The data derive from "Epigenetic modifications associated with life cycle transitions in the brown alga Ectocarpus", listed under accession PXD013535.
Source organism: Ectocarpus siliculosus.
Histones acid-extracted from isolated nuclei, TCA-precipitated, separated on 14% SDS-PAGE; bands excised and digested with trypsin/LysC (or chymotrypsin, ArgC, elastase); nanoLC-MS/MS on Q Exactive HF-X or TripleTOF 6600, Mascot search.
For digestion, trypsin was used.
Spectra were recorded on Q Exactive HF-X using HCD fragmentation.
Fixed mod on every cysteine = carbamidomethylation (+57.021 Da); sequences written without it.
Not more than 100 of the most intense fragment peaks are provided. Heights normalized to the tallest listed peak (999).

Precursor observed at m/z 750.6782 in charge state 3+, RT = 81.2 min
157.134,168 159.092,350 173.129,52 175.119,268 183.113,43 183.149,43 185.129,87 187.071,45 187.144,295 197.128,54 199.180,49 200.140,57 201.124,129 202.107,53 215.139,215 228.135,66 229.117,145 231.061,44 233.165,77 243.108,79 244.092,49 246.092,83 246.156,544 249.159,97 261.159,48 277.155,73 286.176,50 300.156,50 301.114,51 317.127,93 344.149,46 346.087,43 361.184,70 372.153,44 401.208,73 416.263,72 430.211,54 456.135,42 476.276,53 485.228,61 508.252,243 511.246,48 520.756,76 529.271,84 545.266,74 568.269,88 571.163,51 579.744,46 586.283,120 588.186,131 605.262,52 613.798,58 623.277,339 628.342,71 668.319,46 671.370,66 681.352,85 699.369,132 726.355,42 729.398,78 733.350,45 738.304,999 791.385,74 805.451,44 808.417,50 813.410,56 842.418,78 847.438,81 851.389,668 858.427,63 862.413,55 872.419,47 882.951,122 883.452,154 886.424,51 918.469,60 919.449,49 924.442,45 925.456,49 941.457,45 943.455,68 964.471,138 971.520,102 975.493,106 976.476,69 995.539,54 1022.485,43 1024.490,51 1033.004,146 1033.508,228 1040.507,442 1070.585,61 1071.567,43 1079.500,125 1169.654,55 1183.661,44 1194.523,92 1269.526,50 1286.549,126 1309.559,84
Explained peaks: y1 +R at 175.12 | y2 +A at 246.16 | y3 +D at 361.18 | y4 +F at 508.25 | y5 +D at 623.28 | y6 +D at 738.30 | y7 +L at 851.39 | y8 +L at 964.47 | y9 +D at 1079.50 | y10 +D at 1194.52 | y11 +D at 1309.56 | b2 +TL at 215.14 | b3 +A at 286.18 | b6 +DQG at 586.28 | b7 +I at 699.37 | b8 +N at 813.41 | b12 at 1286.55 | y5-H2O at 605.26 | b2-H2O at 197.13 | b5-H2O at 511.25 | b6-H2O at 568.27 | b7-H2O at 681.35 | b9-NH3 at 924.44 | b12-NH3 at 1269.53 | a2 at 187.14 | a7 at 671.37 | internal-LA-CO at 157.13 | internal-LA at 185.13 | internal-AD at 187.07 | internal-IN-CO at 200.14 | internal-DL-CO at 201.12 | internal-IN at 228.14 | internal-DL at 229.12 | internal-DD at 231.06 | internal-NQ at 243.11 | internal-DQ at 244.09 | internal-LAD at 300.16 | internal-DQG at 301.11 | internal-DDD at 346.09 | internal-ADQG at 372.15
ID: TLADQGINQDDDLLDDFDAR
Confidence: 0.99
PTMs: none; Formula: C93H144N26O39; Monoisotopic mass: 2249.0084 Da; Precursor error: +1.9 ppm; Explained intensity: 56%; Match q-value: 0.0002; From protein: Uncharacterized protein (Esi_0019_0152, D8LHB2); Residues: 524-543; Measured neutral mass: 2249.013 Da